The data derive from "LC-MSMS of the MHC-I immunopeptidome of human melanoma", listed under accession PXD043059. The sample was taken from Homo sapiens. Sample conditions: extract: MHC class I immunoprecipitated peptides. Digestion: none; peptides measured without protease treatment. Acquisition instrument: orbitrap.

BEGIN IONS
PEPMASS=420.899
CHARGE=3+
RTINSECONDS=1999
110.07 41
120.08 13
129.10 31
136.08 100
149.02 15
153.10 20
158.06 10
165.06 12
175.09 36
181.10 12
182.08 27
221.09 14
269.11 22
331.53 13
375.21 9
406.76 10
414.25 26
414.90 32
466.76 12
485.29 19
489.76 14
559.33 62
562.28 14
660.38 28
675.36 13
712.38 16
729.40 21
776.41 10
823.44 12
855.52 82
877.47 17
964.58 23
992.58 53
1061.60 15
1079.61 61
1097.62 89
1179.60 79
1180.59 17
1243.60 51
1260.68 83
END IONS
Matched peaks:
y_1: 182.08
y_2: 269.11
y_4: 562.28
y_5: 675.36
y_6: 776.41
b_4: 414.25
b_5: 485.29
b_8: 855.52
b_9: 992.58
b_10: 1079.61
b_10-H2O: 1061.60
a_9: 964.58
prec-H2O+++: 414.90
prec: 1260.68
immonium H: 110.07
immonium Y: 136.08
Sequences that fit:
1. RSLGATLRHSY	confident, 99%
PTMs: none | Elemental formula: C54H89N19O16 | Monoisotopic mass: 1259.6735 Da | Observed mass: 1259.675 Da